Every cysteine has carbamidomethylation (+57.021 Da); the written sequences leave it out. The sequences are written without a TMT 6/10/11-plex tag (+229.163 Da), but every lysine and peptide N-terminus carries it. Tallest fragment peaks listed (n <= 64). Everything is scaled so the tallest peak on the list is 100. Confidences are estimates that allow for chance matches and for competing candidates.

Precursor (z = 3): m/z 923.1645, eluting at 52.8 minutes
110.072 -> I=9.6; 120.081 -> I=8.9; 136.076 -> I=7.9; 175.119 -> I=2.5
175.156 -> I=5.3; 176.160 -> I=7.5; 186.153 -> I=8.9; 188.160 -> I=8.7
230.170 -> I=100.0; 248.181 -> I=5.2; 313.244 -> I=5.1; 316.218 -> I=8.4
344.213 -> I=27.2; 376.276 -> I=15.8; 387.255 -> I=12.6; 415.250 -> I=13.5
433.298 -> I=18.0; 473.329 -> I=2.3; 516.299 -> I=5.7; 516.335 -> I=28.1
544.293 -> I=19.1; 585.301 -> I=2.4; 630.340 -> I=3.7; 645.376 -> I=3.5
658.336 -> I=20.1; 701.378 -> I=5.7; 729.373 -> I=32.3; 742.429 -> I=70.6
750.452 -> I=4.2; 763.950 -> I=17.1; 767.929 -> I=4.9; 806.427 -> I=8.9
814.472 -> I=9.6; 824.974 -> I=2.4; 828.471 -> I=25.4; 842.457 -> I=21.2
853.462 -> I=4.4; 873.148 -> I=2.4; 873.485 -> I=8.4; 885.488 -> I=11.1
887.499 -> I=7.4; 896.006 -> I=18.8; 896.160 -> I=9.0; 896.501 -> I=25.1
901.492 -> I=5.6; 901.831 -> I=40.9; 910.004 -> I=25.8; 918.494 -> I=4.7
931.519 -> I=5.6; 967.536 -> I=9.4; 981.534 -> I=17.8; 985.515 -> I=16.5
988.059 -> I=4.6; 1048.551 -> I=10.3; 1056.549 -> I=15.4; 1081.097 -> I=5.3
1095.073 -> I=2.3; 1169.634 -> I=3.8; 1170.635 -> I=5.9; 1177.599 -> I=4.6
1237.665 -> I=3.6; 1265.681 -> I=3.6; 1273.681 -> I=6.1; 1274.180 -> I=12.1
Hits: {"NAENAIE[Methyl]ALKEYE[Methyl]PEM[Oxidation]GK": "medium, 80%", "NAENAIE[Methyl]ALKEYE[Methyl]P[Oxidation]EMGK": "very low, 10%"}
Fragment ions for the leading candidate: 136.08 is Imm-Y; 230.17 is intact tag; 316.22 is a1; 344.21 is b1; 376.28 is y1; 387.26 is a2; 415.25 is b2; 433.30 is y2; 516.30 is a3; 516.34 is y3-CH4SO; 544.29 is b3; 630.34 is a4; 645.38 is y4-CH4SO; 658.34 is b4; 701.38 is a5; 729.37 is b5; 742.43 is y5-CH4SO; 763.95 is b10 2+; 806.43 is y5; 828.47 is b11 2+; 842.46 is b6; 885.49 is y6-CH4SO; 901.49 is b12-NH3 2+; 901.83 is precursor-CH4SO 3+; 910.00 is b12 2+; 981.53 is b13 2+; 985.52 is b7; 1048.55 is y7-CH4SO; 1056.55 is b8; 1169.63 is b9; 1177.60 is y8-CH4SO

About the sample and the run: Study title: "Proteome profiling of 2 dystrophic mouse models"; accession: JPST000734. The origin of the sample is Mus musculus. Enzyme: trypsin. The peptide ions were fragmented by HCD; the mass spectrometer was Q Exactive.